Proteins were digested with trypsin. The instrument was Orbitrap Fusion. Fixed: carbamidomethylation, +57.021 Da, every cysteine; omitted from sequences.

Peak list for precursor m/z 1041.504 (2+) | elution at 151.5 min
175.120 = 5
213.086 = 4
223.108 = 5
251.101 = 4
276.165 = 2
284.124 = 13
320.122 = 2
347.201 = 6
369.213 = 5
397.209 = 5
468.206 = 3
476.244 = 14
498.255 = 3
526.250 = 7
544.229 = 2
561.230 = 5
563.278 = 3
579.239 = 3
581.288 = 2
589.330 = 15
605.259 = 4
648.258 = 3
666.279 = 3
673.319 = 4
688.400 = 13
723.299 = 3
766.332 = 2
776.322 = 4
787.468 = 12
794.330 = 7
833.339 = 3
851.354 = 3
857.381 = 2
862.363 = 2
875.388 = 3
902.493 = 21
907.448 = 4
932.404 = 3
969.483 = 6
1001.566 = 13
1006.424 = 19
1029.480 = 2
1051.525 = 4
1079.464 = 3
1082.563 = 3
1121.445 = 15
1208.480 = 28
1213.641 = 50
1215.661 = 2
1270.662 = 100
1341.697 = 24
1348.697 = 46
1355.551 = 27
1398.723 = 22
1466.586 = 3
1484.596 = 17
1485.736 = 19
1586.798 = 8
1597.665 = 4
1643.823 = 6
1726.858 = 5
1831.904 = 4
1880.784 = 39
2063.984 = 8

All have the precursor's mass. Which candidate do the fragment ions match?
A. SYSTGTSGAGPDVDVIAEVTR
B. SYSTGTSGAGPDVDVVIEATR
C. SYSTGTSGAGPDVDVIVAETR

Answer: B
Counting the matched b and y ions gives 15 for A, 18 for B and 16 for C.

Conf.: 0.99
Peaks accounted for: 175.120 [y1]; 213.086 [internal PD]; 223.108 [a2]; 251.101 [b2]; 276.165 [y2]; 320.122 [b3-H2O]; 347.201 [y3]; 476.244 [y4]; 526.250 [internal PDVDV]; 579.239 [b6-H2O]; 589.330 [y5]; 666.279 [b7-H2O]; 688.400 [y6]; 723.299 [b8-H2O]; 787.468 [y7]; 794.330 [b9-H2O]; 851.354 [b10-H2O]; 902.493 [y8]; 907.448 [y19-H2O²⁺]; 1001.566 [y9]; 1213.641 [y11]; 1270.662 [y12]; 1341.697 [y13]; 1398.723 [y14]; 1485.736 [y15]; 1586.798 [y16]; 1643.823 [y17]; 1726.858 [y18-H2O]; 1831.904 [y19]